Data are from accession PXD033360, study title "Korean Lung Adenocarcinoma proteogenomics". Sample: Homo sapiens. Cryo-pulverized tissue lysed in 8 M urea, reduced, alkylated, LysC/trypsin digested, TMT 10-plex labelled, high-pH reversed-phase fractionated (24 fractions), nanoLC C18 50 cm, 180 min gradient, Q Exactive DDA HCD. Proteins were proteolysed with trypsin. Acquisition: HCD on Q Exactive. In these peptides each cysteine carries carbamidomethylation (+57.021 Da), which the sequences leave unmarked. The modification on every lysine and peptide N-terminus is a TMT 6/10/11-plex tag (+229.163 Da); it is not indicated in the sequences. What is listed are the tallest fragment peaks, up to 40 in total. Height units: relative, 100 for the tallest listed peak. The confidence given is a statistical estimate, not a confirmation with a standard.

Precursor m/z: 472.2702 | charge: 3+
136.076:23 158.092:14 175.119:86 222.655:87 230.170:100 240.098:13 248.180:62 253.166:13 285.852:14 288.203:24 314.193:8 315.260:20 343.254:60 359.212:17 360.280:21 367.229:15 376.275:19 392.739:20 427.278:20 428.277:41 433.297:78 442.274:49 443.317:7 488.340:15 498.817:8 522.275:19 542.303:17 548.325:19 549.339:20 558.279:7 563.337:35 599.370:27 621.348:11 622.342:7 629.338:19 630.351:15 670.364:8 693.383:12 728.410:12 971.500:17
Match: LQQEQDLRR - 0.98
PTMs: only the fixed ones
Cleavages seen: 5 of 8
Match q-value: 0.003
Source protein: PH-interacting protein (PHIP, Q8WWQ0)
Organism: Homo sapiens
Measured neutral mass: 1413.789 Da
Fragment ions: y1-NH3 at 158.092 | y1 at 175.119 | y3++ at 222.655 | tag ion at 230.170 | y2-NH3 at 314.193 | a1 at 315.260 | b1 at 343.254 | y3-NH3 at 427.278 | a2 at 443.317 | y4-NH3 at 542.303 | b3 at 599.370 | y5-NH3 at 670.364 | b4 at 728.410 | b6 at 971.500